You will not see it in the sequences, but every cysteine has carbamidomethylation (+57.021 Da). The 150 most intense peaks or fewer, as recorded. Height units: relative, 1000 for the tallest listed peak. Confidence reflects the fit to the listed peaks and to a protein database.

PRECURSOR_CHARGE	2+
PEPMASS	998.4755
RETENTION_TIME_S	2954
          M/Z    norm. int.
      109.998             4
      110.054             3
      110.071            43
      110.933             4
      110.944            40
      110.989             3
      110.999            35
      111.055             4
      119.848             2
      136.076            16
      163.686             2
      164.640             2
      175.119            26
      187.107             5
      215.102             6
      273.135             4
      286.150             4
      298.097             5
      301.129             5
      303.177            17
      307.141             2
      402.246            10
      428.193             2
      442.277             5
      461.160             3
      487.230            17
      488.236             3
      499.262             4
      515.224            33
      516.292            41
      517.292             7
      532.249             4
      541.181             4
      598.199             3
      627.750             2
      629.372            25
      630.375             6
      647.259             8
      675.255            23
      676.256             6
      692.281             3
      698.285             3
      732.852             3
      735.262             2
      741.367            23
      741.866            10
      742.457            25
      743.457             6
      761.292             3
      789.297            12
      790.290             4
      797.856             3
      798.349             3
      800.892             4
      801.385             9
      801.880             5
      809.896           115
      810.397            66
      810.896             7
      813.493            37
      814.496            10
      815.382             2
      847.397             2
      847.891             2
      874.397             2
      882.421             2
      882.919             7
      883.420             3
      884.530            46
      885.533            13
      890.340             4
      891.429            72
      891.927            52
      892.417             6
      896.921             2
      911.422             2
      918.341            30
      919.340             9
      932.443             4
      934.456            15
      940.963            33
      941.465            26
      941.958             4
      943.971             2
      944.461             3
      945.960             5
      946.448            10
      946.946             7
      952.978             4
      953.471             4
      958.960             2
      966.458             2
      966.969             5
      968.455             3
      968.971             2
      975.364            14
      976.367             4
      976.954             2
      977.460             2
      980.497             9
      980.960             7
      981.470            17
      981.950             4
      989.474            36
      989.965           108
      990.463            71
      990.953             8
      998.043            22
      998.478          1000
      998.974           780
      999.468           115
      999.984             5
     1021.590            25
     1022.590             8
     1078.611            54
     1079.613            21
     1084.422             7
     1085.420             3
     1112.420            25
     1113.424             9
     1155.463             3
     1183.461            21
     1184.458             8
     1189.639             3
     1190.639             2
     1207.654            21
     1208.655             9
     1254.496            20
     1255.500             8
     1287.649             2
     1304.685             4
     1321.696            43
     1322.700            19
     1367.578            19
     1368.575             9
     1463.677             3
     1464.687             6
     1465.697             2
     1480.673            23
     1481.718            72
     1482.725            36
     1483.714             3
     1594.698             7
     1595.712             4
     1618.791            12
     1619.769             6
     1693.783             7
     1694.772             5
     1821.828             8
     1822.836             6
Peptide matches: {"DVYHCNEGHAALINVQR": "99%"}
Modifications: only the fixed ones
Elemental formula: C84H130N28O27S
Theoretical neutral mass: 1994.9381 Da
Precursor error: -0.8 ppm
Observed mass: 1994.936 Da
Fragment assignments:
110.071,imm(H)
136.076,imm(Y)
175.119,y1
187.107,a2
215.102,b2
273.135,internal YH-CO
286.150,y2-NH3
298.097,internal HC
301.129,internal YH
303.177,y2
402.246,y3
461.160,internal YHC
487.230,a4
488.236,a4 isotope
499.262,y4-NH3
515.224,b4
516.292,y4
517.292,y4 isotope
541.181,internal HCNE
627.750,b11²⁺
629.372,y5
630.375,y5 isotope
647.259,a5
675.255,b5
676.256,b5 isotope
732.852,y13-NH3²⁺
741.367,y13²⁺
741.866,y13²⁺ isotope
742.457,y6
743.457,y6 isotope
789.297,b6
797.856,b14²⁺
800.892,y14-H2O²⁺
801.385,y14-NH3²⁺
801.880,y14-NH3²⁺ isotope
809.896,y14²⁺
810.397,y14²⁺ isotope
810.896,y14²⁺ 2nd isotope
813.493,y7
814.496,y7 isotope
847.397,b15²⁺
847.891,b15²⁺ isotope
882.421,y15-H2O²⁺
882.919,y15-NH3²⁺
883.420,y15-NH3²⁺ isotope
884.530,y8
885.533,y8 isotope
890.340,a7
891.429,y15²⁺
891.927,y15²⁺ isotope
911.422,b16²⁺
918.341,b7
919.340,b7 isotope
932.443,y16-NH3²⁺
940.963,y16²⁺
941.465,y16²⁺ isotope
975.364,b8
976.367,b8 isotope
989.474,precursor-H2O²⁺
989.965,precursor-NH3²⁺
990.463,precursor-NH3²⁺ isotope
998.478,precursor²⁺
998.974,precursor²⁺ isotope
999.468,precursor²⁺ 2nd isotope
1021.590,y9
1022.590,y9 isotope
1078.611,y10
1079.613,y10 isotope
1084.422,a9
1085.420,a9 isotope
1112.420,b9
1113.424,b9 isotope
1155.463,a10
1183.461,b10
1184.458,b10 isotope
1189.639,y11-H2O
1190.639,y11-H2O isotope
1207.654,y11
1208.655,y11 isotope
1254.496,b11
1255.500,b11 isotope
1321.696,y12
1322.700,y12 isotope
1367.578,b12
1368.575,b12 isotope
1464.687,y13-NH3
1465.697,y13-NH3 isotope
1480.673,b13
1481.718,y13
1482.725,y13 isotope
1594.698,b14
1595.712,b14 isotope
1618.791,y14
1693.783,b15
1821.828,b16
1822.836,b16 isotope

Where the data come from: The digest was prepared with trypsin. These are HCD spectra acquired on Orbitrap Exploris 480.